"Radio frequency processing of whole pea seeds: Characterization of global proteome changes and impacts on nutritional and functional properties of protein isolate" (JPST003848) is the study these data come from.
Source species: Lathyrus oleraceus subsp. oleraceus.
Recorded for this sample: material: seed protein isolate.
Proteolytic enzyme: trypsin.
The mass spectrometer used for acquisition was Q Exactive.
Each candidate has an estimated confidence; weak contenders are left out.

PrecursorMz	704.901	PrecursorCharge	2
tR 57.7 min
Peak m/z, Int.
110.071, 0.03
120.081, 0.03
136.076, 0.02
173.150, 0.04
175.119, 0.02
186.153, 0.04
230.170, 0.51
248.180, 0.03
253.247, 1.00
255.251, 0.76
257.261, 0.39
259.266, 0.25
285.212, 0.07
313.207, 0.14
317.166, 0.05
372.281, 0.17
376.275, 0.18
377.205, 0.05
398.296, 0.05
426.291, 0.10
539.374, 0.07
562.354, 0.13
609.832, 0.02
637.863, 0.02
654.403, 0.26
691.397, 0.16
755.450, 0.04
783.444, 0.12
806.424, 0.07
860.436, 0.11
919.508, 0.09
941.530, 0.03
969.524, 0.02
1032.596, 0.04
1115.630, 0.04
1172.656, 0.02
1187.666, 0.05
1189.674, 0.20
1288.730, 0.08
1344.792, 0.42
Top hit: [TMT6plex]-M[Oxidation]ILDEWK[TMT6plex]
Confidence: 90%
Also possible: -
Modified residues: a TMT 6/10/11-plex tag on the N-terminus, oxidation on M1 and a TMT 6/10/11-plex tag on K7
Formula: C59[13C]8H107N11[15N]2O17S
Calculated monoisotopic mass: 1407.7838 Da
Share of listed intensity explained: 30%
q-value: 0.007
Protein's organism: Pisum sativum
Observed mass: 1407.787 Da
Stretches of unproven order: none
Labelled peaks: y1+ 376.28, y2+ 562.35, y3+ 691.40, y4+ 806.42, y5+ 919.51, y6+ 1032.60, b1+ 377.21, b2-CH4SO+ 426.29, b3-CH4SO+ 539.37, b4-CH4SO+ 654.40, b5-CH4SO+ 783.44, b6-CH4SO+ 969.52, intact tag 230.17